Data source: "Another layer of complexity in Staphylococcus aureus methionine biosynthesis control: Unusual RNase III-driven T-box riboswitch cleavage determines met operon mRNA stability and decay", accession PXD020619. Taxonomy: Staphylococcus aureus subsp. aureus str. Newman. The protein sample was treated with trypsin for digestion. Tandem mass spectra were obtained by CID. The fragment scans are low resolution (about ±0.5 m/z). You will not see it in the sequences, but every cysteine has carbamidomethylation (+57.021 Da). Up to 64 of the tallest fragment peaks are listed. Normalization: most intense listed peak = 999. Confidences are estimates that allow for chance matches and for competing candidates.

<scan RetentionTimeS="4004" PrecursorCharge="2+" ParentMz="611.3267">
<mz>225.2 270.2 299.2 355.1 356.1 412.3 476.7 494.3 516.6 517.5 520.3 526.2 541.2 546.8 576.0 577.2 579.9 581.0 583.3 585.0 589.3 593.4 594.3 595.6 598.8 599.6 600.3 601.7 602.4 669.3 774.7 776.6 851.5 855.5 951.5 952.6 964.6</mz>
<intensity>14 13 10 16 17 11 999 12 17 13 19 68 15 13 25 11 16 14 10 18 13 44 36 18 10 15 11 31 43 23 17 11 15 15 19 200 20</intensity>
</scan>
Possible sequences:
  IGVPGEQELGGR(+10.01) 0.70
  LGVPGEQELGGR(+10.01) 0.25
The sequence fits with Ile and with Leu.
What each peak is (first sequence):
y9²⁺	476.7
y10²⁺	526.2
prec-H2O²⁺	602.4
y6	669.3
y9	952.6